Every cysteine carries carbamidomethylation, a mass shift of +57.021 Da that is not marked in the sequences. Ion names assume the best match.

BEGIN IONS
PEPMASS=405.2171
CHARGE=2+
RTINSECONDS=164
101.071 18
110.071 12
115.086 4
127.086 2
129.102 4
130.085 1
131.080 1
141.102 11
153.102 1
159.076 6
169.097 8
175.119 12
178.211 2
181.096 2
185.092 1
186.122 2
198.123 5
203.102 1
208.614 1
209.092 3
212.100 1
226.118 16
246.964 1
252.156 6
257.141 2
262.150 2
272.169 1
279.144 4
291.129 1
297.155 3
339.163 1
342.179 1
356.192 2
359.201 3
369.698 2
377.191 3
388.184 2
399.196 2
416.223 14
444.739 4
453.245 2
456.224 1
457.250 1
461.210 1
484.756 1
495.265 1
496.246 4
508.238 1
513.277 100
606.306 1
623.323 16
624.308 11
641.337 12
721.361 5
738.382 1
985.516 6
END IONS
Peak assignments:
| m/z | ion |
|---|---|
| 101.071 | imm Q |
| 141.102 | a2 |
| 169.097 | b2 |
| 175.119 | y1 |
| 185.092 | internal PS |
| 198.123 | internal PQ-CO |
| 208.614 | y4++ |
| 226.118 | internal PQ |
| 257.141 | y5++ |
| 262.150 | y2 |
| 279.144 | b3-H2O |
| 297.155 | b3 |
| 339.163 | internal PGPS |
| 342.179 | y3-NH3 |
| 359.201 | y3 |
| 369.698 | y7++ |
| 399.196 | y4-NH3 |
| 416.223 | y4 |
| 495.265 | y5-H2O |
| 496.246 | y5-NH3 |
| 513.277 | y5 |
| 623.323 | y6-H2O |
| 624.308 | y6-NH3 |
| 641.337 | y6 |
| 721.361 | y7-NH3 |
| 738.382 | y7 |
Proposed peptide: APQPGPSR - confident, 99%
Modifications: none | Elemental formula: C34H56N12O11 | Theoretical neutral mass: 808.4192 Da | Matched intensity: 77% | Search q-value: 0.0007 | Precursor neutral mass: 808.420 Da | Order taken from the database: none

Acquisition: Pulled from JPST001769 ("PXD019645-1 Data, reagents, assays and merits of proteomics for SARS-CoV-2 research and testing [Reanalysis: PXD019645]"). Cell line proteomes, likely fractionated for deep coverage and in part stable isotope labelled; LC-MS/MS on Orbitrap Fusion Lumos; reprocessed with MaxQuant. Proteins were subjected to digestion with trypsin. The measurements were made on Orbitrap Fusion Lumos.